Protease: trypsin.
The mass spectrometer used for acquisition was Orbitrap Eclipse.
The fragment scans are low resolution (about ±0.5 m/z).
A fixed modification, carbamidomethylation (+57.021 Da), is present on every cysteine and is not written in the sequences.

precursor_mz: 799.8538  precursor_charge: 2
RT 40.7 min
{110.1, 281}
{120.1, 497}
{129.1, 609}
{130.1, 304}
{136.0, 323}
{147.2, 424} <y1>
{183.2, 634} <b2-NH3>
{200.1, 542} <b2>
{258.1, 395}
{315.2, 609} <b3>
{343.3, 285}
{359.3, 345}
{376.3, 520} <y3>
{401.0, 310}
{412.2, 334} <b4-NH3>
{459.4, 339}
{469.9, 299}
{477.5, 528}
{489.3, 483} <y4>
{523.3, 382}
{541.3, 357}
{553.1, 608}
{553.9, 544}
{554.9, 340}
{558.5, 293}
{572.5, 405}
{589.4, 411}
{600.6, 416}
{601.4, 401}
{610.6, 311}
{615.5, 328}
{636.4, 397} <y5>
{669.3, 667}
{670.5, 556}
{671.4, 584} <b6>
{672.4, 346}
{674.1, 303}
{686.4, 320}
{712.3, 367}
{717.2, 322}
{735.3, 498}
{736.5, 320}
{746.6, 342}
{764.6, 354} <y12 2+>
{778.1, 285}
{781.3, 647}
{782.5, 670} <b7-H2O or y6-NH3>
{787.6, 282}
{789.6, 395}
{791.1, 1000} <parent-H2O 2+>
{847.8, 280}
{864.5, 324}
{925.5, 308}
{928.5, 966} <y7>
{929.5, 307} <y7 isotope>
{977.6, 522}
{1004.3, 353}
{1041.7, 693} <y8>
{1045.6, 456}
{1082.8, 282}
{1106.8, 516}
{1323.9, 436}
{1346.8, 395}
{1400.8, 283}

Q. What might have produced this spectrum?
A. AQDNELEYM(ox)INDK
Est. probability: 0.99
Lower-ranked matches: none in contention

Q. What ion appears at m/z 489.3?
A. That peak, m/z 489.3, is y4: the last 4 residues (INDK), charge 1+.

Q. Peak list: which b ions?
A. b2, b3 and b6.